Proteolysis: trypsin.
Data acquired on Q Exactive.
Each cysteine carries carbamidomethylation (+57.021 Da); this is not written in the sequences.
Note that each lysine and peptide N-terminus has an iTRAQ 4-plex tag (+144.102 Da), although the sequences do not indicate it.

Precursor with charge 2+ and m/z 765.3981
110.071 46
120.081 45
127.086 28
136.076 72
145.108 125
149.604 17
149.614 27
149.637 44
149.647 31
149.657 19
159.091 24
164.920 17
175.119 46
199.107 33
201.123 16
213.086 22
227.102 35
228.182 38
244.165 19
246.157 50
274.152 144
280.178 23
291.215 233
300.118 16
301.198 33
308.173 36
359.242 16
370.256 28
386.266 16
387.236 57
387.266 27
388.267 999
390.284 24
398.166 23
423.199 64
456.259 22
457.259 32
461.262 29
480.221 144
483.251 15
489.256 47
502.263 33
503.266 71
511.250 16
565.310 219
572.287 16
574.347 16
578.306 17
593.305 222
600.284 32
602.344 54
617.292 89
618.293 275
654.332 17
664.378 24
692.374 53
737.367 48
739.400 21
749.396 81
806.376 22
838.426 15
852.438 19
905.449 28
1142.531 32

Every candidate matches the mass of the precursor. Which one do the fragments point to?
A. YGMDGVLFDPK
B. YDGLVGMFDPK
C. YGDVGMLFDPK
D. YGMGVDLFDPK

B
The number of matched b and y ions is 4 for A, 10 for B, 5 for C and 4 for D.

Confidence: very strong, 99%
Peak annotations: 120.08 = imm F | 136.08 = imm Y | 145.11 = whole tag | 213.09 = int DP | 280.18 = a1 | 291.22 = y1 | 308.17 = b1 | 370.26 = y2-H2O | 388.27 = y2 | 423.20 = b2 | 480.22 = b3 | 565.31 = a4 | 593.31 = b4 | 664.38 = a5 | 692.37 = b5 | 749.40 = b6 | 838.43 = y6 | 1142.53 = b9